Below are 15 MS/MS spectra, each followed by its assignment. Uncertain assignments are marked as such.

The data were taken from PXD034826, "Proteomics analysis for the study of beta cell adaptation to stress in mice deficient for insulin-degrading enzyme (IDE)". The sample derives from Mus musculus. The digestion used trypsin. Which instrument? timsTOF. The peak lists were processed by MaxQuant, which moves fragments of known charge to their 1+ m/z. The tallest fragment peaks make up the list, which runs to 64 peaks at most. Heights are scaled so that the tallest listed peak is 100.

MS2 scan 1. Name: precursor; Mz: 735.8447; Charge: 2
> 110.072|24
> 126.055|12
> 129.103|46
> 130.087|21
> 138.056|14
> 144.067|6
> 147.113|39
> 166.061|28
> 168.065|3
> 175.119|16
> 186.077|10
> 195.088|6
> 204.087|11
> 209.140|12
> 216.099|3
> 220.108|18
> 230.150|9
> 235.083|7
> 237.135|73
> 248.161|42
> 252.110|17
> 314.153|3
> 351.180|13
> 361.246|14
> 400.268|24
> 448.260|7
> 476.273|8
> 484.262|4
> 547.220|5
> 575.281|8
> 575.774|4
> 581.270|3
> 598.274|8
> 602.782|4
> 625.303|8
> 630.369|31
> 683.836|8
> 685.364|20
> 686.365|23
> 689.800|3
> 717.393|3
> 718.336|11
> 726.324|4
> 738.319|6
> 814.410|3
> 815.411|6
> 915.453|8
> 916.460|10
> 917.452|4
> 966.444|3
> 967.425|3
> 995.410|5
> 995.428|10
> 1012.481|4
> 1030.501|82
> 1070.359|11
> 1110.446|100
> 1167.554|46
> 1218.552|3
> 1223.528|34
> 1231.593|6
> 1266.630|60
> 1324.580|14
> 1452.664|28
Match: GHREEEQEDLTK (0.99)
Share of listed intensity explained: 34%
Source protein: SWI/SNF complex subunit SMARCC2 (Smarcc2, Q6PDG5)
Protein's organism: Mus musculus
Measured neutral mass: 1469.675 Da
Marked peaks: 1110.446 b9; 129.103 y1-18; 248.161 y2; 147.113 y1; 1223.528 b10; 110.072 immonium H; 130.087 y1-17; 1324.580 b11; 361.246 y3; 230.150 y2-18; 476.273 y4; 195.088 b2; 738.319 b6

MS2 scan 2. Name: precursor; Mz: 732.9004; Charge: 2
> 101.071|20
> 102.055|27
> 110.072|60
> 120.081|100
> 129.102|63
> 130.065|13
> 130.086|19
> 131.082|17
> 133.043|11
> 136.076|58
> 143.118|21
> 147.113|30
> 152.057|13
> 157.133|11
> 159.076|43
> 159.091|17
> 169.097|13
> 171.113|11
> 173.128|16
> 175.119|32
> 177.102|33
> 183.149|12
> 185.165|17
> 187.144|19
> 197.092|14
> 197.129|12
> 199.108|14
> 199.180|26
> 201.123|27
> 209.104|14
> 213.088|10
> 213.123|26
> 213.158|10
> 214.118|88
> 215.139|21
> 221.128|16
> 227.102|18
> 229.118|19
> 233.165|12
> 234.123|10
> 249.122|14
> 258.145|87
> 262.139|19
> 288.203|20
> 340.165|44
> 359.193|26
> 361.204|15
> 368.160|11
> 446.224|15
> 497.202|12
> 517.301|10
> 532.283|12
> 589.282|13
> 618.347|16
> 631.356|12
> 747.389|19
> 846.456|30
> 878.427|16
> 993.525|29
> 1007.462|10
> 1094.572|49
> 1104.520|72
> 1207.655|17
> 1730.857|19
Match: SAVITFVETGVVDK (0.99)
Share of listed intensity explained: 37%
Source protein: N-myc-interactor (Nmi, O35309)
Protein's organism: Mus musculus
Measured neutral mass: 1463.786 Da
Marked peaks: 120.081 immonium F; 258.145 b3; 129.102 y1-18; 1094.572 y10; 159.076 b2; 147.113 y1; 846.456 y8; 993.525 y9; 102.055 immonium E; 747.389 y7; 262.139 y2; 130.086 y1-17; 1207.655 y11; 131.082 a2; 618.347 y6; 361.204 y3; 517.301 y5

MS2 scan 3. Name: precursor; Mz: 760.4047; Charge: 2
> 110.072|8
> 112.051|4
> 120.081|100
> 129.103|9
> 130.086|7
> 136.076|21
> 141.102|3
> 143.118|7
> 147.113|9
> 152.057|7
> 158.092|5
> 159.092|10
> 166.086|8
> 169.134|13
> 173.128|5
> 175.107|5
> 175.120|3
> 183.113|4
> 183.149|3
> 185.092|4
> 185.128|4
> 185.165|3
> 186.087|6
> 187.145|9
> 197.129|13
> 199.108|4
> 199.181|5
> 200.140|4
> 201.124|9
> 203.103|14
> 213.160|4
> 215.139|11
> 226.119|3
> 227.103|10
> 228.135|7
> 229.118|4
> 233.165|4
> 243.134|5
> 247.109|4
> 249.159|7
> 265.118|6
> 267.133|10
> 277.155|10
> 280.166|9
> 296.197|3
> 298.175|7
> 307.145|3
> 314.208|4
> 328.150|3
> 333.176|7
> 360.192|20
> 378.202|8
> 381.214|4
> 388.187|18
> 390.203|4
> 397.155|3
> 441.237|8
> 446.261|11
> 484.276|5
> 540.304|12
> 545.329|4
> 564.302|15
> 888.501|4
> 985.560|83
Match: (pyro)-QYLFPETLVIGEK (0.99)
Share of listed intensity explained: 64%
Source protein: Alpha-1,6-mannosyl-glycoprotein 2-beta-N-acetylglucosaminyltransferase (Mgat2, Q921V5)
Protein's organism: Mus musculus
Measured neutral mass: 1518.795 Da
Marked peaks: 120.081 immonium F; 985.560 y9; 136.076 immonium Y; 360.192 a3; 388.187 b3; 197.129 int(TL-18); 540.304 int(PETLV); 446.261 y4; 215.139 int(TL); 227.103 int(PE); 277.155 int(YL); 187.145 int(TL-28); 129.103 y1-18; 147.113 y1; 441.237 int(PETL); 249.159 int(YL-28); 333.176 y3; 130.086 y1-17; 484.276 y9-18^2+; 888.501 y8; 314.208 int(TLV); 545.329 y5; 247.109 a2; 213.160 int(LV); 199.108 int(PE-28); 185.165 int(LV-28); 296.197 int(TLV-18); 328.150 int(PET)

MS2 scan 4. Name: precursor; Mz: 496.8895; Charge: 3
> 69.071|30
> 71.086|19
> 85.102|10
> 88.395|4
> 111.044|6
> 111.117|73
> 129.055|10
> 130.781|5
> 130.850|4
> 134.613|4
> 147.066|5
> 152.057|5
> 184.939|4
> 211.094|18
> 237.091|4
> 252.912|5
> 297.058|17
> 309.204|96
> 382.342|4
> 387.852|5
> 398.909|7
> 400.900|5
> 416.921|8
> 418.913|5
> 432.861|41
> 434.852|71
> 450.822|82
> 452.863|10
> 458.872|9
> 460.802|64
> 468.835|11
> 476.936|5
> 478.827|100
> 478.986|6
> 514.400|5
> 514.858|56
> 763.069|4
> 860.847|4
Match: IC(cam)HGQPC(cam)SKC(cam)NK (0.60); else another sequence or form (0.40)
Measured neutral mass: 1487.647 Da
Marked peaks: 211.094 y3^2+

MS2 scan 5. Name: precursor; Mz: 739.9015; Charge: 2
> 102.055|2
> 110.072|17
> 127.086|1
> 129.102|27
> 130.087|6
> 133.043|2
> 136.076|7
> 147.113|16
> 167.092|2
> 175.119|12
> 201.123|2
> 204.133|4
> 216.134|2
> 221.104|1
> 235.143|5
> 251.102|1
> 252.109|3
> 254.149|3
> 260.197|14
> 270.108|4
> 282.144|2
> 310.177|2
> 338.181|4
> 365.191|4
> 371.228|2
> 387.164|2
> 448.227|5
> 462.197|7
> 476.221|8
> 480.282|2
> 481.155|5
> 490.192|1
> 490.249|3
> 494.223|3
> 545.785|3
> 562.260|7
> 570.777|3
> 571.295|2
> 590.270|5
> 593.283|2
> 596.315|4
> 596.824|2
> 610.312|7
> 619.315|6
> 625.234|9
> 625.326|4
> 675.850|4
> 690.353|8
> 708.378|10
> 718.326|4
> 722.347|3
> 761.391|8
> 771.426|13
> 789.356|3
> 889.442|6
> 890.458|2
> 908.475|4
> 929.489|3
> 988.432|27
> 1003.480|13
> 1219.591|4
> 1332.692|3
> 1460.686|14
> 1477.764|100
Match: KSGAQVHPEGVELK (0.99)
Share of listed intensity explained: 29%
Source protein: Guanine nucleotide-exchange factor SEC12 (Preb, Q9WUQ2)
Protein's organism: Mus musculus
Measured neutral mass: 1477.788 Da
Marked peaks: 129.102 y1-18; 110.072 immonium H; 147.113 y1; 260.197 y2; 771.426 y7; 708.378 b7; 610.312 b12^2+; 130.087 y1-17; 675.850 y13^2+; 365.191 int(QVH); 908.475 y8; 1332.692 b13; 545.785 b11^2+; 216.134 b2; 102.055 immonium E; 371.228 y3-18

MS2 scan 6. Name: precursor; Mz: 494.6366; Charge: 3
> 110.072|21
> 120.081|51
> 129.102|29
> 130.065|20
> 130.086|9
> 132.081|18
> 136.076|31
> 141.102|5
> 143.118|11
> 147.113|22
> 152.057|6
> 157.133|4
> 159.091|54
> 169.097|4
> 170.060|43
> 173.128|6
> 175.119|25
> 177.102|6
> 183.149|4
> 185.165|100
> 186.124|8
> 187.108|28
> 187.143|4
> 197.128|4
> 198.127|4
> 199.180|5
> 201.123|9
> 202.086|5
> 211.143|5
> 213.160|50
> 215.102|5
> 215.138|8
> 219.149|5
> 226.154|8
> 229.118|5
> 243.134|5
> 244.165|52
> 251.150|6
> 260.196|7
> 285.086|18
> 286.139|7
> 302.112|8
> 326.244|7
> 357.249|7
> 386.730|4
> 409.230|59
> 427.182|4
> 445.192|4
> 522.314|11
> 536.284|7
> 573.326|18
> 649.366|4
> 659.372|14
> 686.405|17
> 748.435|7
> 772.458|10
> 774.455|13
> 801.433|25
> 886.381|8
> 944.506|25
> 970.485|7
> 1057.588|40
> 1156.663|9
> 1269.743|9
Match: LVLVLGDLHIPHR (0.99)
Share of listed intensity explained: 38%
Source protein: Vacuolar protein sorting-associated protein 29 (Vps29, Q9QZ88)
Protein's organism: Mus musculus
Measured neutral mass: 1480.888 Da
Marked peaks: 185.165 a2; 409.230 y3; 213.160 b2; 1057.588 y9; 175.119 y1; 944.506 y8; 110.072 immonium H; 659.372 y5; 522.314 y4; 772.458 y6; 1156.663 y10; 1269.743 y11; 326.244 b3; 286.139 int(LGD); 386.730 y6^2+

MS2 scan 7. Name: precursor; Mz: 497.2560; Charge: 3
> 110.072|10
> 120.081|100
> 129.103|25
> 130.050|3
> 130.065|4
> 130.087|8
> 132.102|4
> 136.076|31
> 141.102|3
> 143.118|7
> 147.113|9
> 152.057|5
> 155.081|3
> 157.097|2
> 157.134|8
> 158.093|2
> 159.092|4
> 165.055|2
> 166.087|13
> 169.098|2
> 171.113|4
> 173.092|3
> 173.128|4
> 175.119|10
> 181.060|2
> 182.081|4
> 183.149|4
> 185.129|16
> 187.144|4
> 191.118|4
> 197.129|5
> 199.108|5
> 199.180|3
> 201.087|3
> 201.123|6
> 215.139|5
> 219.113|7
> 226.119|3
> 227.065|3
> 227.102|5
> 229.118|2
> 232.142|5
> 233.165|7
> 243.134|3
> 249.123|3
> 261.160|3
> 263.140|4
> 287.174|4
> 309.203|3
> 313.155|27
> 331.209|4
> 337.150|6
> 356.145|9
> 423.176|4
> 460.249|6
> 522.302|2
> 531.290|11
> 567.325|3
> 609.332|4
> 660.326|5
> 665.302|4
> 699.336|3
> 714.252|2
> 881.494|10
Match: IFTPEELEAEVGR (0.99)
Share of listed intensity explained: 34%
Source protein: Heat shock 70 kDa protein 13 (Hspa13, Q8BM72)
Protein's organism: Mus musculus
Measured neutral mass: 1488.746 Da
Marked peaks: 120.081 immonium F; 531.290 y5; 175.119 y1; 356.145 int(PEE); 233.165 a2; 460.249 y4; 232.142 y2; 660.326 y6; 331.209 y3; 261.160 b2; 699.336 b6-18; 158.093 y1-17

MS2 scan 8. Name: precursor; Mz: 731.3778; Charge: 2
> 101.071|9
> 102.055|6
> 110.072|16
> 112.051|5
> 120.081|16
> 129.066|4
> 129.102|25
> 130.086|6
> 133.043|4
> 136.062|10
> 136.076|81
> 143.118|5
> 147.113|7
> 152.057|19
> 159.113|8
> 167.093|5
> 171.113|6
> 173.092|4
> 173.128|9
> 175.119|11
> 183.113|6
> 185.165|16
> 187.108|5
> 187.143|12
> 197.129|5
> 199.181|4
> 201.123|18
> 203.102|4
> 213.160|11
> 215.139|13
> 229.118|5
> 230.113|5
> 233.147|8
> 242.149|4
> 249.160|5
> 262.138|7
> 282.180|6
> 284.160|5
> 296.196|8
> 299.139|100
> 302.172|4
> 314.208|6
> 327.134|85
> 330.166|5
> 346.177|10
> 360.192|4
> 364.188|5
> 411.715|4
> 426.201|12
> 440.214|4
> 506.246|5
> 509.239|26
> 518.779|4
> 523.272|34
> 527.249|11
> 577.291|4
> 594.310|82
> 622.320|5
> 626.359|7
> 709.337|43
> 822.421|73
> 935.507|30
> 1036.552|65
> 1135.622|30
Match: (pyro)-QSQLSLFLSHYR (0.60); else (pyro)-QSQLSFLLSHYR (0.10); else another sequence or form (0.30)
Measured neutral mass: 1460.741 Da
Marked peaks for the first candidate: 299.139 a3; 327.134 b3; 136.076 immonium Y; 822.421 y6; 935.507 y7; 1135.622 y9; 509.239 b5-18; 201.123 int(LS); 110.072 immonium H; 120.081 immonium F; 527.249 b5; 175.119 y1; 173.128 int(LS-28); 101.071 immonium Q; 296.196 int(LSL-18); 183.113 int(LS-18); 314.208 int(LSL); 622.320 b6-18; 242.149 int(QL); 440.214 b4; 411.715 y6^2+

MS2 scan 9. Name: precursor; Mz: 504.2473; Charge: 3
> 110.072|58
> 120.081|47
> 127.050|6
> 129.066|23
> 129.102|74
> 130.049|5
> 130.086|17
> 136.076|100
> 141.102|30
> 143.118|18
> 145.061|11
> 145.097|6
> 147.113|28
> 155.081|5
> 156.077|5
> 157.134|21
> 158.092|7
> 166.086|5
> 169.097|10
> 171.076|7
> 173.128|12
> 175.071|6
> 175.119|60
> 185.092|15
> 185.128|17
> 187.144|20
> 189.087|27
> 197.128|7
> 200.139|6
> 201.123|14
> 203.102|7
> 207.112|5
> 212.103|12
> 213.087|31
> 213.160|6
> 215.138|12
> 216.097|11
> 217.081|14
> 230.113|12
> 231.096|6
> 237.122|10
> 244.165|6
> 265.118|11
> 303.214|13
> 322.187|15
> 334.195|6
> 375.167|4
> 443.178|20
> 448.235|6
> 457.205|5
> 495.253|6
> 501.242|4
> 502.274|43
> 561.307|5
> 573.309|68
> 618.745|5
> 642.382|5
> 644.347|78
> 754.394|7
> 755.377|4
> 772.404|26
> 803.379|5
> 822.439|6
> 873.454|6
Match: GSQTTYTQAANNVR (0.99)
Share of listed intensity explained: 36%
Source protein: Inactive pancreatic lipase-related protein 1 (Pnliprp1, Q5BKQ4)
Protein's organism: Mus musculus
Measured neutral mass: 1509.720 Da
Marked peaks: 136.076 immonium Y; 644.347 y6; 573.309 y5; 175.119 y1; 502.274 y4; 772.404 y7; 145.061 b2; 158.092 y1-17; 873.454 y8; 127.050 b2-18; 457.205 b5-18; 755.377 y7-17

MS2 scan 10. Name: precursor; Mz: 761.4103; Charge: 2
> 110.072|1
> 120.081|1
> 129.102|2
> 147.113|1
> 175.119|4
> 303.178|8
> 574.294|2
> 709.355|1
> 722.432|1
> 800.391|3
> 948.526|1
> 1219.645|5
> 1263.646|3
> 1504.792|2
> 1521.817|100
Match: AGLPVQRPEAAEQR (0.90)
Share of listed intensity explained: 93%
Source protein: Solute carrier family 38 member 10 (Slc38a10, Q5I012)
Protein's organism: Mus musculus
Measured neutral mass: 1520.806 Da
Marked peaks: 1521.817 prec; 303.178 y2; 1219.645 b12; 175.119 y1; 1263.646 y11-17; 800.391 y7; 574.294 y5; 722.432 b7; 948.526 b9

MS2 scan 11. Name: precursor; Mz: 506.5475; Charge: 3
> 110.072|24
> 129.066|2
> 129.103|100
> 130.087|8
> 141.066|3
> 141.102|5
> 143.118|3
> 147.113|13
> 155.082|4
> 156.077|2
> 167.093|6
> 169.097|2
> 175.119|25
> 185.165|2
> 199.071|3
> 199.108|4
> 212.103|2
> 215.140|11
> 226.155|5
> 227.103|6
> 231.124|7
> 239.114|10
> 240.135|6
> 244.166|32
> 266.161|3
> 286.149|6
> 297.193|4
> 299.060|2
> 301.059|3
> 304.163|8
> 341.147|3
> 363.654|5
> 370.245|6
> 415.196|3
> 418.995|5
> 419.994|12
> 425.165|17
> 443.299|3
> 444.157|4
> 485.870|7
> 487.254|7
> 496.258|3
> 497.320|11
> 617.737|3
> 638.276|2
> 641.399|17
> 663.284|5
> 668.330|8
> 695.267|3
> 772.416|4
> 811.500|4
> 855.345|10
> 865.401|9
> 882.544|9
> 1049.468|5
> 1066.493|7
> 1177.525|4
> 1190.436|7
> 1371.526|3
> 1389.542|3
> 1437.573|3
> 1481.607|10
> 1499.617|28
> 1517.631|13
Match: KAEGDC(cam)DSHGDGAAK (0.60); else another sequence or form (0.40)
Measured neutral mass: 1516.621 Da
Marked peaks: 129.103 y1-18; 110.072 immonium H; 1517.631 prec; 147.113 y1; 130.087 y1-17; 231.124 y5^2+; 1389.542 y14; 695.267 y14^2+; 1371.526 b14

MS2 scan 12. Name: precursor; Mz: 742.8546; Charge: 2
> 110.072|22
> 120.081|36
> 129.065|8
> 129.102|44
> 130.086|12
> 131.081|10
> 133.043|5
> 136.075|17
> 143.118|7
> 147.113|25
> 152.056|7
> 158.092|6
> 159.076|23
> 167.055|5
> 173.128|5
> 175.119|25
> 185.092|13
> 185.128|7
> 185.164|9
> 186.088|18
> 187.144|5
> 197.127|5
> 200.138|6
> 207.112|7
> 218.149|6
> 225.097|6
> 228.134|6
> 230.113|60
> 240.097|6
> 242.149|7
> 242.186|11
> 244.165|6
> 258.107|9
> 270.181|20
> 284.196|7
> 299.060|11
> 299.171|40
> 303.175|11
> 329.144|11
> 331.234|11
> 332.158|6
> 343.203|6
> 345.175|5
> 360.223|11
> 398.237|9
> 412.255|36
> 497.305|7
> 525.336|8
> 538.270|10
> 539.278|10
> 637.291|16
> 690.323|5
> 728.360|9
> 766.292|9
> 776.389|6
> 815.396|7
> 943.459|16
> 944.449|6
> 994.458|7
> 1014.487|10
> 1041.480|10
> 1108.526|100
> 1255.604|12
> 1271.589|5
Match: SAAFPGDHEETPVK (0.90)
Share of listed intensity explained: 39%
Source protein: Isoform 3 of Phosphatase and actin regulator 1 (Phactr1, Q2M3X8-3)
Protein's organism: Mus musculus
Measured neutral mass: 1483.695 Da
Marked peaks: 1108.526 y10; 230.113 b3; 129.102 y1-18; 120.081 immonium F; 147.113 y1; 159.076 b2; 110.072 immonium H; 1255.604 y11; 130.086 y1-17; 131.081 a2

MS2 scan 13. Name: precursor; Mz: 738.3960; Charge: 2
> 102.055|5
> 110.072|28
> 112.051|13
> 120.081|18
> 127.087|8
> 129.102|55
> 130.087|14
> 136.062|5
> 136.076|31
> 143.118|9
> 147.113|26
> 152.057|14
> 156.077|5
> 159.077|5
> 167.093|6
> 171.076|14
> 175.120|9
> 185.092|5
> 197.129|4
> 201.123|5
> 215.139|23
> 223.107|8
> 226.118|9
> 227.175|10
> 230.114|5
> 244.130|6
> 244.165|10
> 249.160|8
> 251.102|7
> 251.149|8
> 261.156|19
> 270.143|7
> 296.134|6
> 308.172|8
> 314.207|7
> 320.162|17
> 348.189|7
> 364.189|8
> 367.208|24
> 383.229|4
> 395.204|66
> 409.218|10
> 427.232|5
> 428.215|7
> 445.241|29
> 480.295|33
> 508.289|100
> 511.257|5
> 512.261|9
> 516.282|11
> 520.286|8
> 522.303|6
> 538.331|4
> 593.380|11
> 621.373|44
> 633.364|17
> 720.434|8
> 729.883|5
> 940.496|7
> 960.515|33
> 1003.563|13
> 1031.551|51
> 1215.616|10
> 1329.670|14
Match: SYLRPITEAPSNK (0.99)
Share of listed intensity explained: 38%
Source protein: DENN domain-containing protein 4C (Dennd4c, A6H8H2)
Protein's organism: Mus musculus
Measured neutral mass: 1474.777 Da
Marked peaks: 129.102 y1-18; 1031.551 b9; 960.515 b8; 136.076 immonium Y; 445.241 y4; 147.113 y1; 261.156 y2; 130.087 y1-17; 1329.670 b12; 1003.563 a9; 516.282 y5; 1215.616 b11; 223.107 a2; 364.189 b3; 520.286 b4; 428.215 y4-17; 251.102 b2; 348.189 y3; 244.130 y2-17; 102.055 immonium E; 729.883 prec-17^2+; 427.232 y4-18

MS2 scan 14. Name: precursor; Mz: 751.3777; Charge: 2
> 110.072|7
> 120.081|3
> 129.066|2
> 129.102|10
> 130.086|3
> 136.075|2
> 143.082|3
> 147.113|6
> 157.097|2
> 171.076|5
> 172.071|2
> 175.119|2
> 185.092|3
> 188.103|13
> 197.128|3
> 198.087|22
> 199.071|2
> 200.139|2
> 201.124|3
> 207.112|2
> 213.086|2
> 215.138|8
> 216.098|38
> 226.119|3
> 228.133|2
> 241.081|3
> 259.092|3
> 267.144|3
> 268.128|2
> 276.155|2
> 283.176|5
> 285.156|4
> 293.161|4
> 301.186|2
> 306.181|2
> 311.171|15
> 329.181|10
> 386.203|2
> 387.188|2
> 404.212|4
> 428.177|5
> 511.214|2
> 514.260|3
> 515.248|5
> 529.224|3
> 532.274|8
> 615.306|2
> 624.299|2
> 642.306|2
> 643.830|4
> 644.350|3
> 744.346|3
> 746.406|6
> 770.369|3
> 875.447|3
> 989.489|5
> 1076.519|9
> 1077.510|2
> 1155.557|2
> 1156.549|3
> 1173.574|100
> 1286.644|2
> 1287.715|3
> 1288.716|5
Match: NTLPSNETIQQEK (0.99)
Share of listed intensity explained: 77%
Source protein: Thymosin beta (Tmsb15b1, A2AF33)
Protein's organism: Mus musculus
Measured neutral mass: 1500.741 Da
Marked peaks: 1173.574 y10; 216.098 b2; 198.087 b2-18; 311.171 b3-18; 188.103 a2; 129.102 y1-18; 329.181 b3; 1076.519 y9; 532.274 y4; 215.138 int(TL); 147.113 y1; 746.406 y6; 428.177 int(PSNE); 515.248 y4-17; 989.489 y8; 404.212 y3; 643.830 y11^2+; 185.092 int(PS); 130.086 y1-17; 197.128 int(TL-18); 1156.549 y10-17; 875.447 y7; 529.224 int(PSNET); 514.260 y4-18; 199.071 b2-17; 276.155 y2; 157.097 int(PS-28); 386.203 y3-18; 1155.557 y10-18; 387.188 y3-17; 642.306 int(PSNETI); 301.186 a3

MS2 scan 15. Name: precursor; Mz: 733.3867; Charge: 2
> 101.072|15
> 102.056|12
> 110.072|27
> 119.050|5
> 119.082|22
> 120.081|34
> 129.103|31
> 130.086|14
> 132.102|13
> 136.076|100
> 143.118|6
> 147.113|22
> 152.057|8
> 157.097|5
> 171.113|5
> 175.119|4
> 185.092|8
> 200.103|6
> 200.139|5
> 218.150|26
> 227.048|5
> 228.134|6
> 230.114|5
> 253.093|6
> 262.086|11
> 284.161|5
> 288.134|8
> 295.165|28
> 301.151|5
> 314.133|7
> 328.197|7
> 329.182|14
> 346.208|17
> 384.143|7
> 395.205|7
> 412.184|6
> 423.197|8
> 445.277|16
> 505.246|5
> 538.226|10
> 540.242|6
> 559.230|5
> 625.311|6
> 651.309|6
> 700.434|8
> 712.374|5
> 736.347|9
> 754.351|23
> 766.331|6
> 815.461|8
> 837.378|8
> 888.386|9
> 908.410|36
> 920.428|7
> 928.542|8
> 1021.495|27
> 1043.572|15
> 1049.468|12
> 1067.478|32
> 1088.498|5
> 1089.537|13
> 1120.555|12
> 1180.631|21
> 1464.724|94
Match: VGEHDLDAAIVQAK (0.99)
Share of listed intensity explained: 42%
Source protein: Transmembrane emp24 domain-containing protein 11 (Tmed11, Q9D2R4)
Protein's organism: Mus musculus
Measured neutral mass: 1464.759 Da
Marked peaks: 908.410 b9; 129.103 a2; 1021.495 b10; 110.072 immonium H; 218.150 y2; 147.113 y1; 1180.631 y11; 346.208 y3; 445.277 y4; 101.072 immonium Q; 1043.572 y10; 329.182 y3-17; 130.086 y1-17; 1120.555 b11; 102.056 immonium E; 538.226 b5; 815.461 y8; 423.197 b4; 928.542 y9; 837.378 b8; 700.434 y7; 395.205 a4; 328.197 y3-18; 651.309 b6; 766.331 b7; 200.139 y2-18; 157.097 b2